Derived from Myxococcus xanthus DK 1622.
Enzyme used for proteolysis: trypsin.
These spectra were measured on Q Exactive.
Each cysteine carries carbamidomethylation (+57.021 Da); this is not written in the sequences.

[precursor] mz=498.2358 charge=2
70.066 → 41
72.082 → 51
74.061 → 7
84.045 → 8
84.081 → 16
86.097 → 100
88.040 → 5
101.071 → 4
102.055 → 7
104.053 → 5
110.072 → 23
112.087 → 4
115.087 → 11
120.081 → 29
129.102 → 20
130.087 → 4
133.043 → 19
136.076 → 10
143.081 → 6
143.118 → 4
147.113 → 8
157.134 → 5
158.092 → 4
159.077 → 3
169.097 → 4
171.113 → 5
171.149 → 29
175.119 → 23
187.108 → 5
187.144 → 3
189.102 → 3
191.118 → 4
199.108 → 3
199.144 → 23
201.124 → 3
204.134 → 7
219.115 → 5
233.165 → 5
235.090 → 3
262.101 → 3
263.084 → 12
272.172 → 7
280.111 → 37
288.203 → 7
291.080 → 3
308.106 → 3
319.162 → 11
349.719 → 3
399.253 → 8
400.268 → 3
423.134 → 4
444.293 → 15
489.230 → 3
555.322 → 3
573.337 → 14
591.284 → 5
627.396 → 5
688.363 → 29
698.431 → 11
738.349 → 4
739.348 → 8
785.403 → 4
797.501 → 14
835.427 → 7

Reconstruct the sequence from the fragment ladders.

With m/z 498.2358 and charge 2+, the precursor has a neutral mass of 994.457 Da.

In the y series, reading runs from the C-terminus and begins at water plus a proton (19.018):
y1 175.119: +156.101 = R
y2 288.203: +113.084 = L/I
y ion 444.293: +156.090 = perhaps R, or G + V (order unknown)
y ion 573.337: +129.044 = E
y ion 688.363: +115.026 = D
y ion 835.427: +147.064 = F
Last y ion to whole peptide (MH+): 160.04 = C(+57.02)

For the b series, read from the N-terminus and start from a proton (1.007):
b2 308.106: +307.099 = perhaps C(+57.02) + F (order unknown)
b3 423.134: +115.028 = D

Putting the steps together: CFDE{156.090}LR. This is not a full sequence. Any L could be I.

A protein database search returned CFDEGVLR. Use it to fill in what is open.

156.090 = GV (calculated 156.090)
Calculated mass 994.454 Da; observed 994.457 Da.

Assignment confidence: firm
Peak labels: {"72.082": "V immonium", "84.045": "E-H2O immonium", "86.097": "L/I immonium", "88.040": "D immonium", "102.055": "E immonium", "112.087": "R-NH3 immonium", "120.081": "F immonium", "133.043": "a1", "158.092": "y1-NH3", "175.119": "y1", "280.111": "a2", "288.203": "y2", "308.106": "b2", "423.134": "b3", "444.293": "y4", "489.230": "prec-H2O^2+", "555.322": "y5-H2O", "573.337": "y5", "688.363": "y6", "835.427": "y7"}